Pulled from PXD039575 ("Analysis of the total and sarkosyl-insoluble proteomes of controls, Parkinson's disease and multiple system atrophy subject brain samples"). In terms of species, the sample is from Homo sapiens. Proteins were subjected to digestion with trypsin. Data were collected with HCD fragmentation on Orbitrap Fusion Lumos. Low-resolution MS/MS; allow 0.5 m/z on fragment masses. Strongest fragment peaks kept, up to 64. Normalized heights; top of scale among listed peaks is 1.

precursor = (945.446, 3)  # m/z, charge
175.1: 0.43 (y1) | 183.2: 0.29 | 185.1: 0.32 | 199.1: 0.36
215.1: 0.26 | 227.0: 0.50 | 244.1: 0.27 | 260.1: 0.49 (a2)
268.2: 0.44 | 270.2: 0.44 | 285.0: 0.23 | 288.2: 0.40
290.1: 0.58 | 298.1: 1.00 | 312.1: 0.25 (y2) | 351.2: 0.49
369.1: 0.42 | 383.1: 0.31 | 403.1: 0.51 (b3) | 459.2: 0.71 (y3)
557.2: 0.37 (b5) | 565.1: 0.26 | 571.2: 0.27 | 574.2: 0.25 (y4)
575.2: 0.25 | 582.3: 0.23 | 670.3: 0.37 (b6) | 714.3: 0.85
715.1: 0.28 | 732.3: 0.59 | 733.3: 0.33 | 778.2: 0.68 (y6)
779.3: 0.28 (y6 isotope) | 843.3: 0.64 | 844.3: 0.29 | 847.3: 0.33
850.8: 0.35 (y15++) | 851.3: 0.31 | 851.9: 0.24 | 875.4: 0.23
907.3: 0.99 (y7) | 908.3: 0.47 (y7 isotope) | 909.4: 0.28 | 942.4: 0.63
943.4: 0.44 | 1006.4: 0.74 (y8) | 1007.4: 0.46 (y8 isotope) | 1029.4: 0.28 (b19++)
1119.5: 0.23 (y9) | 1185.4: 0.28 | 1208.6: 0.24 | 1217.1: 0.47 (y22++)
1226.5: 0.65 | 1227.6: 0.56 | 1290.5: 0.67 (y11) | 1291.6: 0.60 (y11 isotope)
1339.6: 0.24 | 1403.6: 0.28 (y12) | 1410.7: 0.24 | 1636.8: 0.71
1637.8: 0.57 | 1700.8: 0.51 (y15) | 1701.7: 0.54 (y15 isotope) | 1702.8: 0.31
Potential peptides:
  IC[+71.0371]DPGLTSFEPEALGNLVEGM[+15.9949]DFHR 0.70
Neutral mass: 2833.316 Da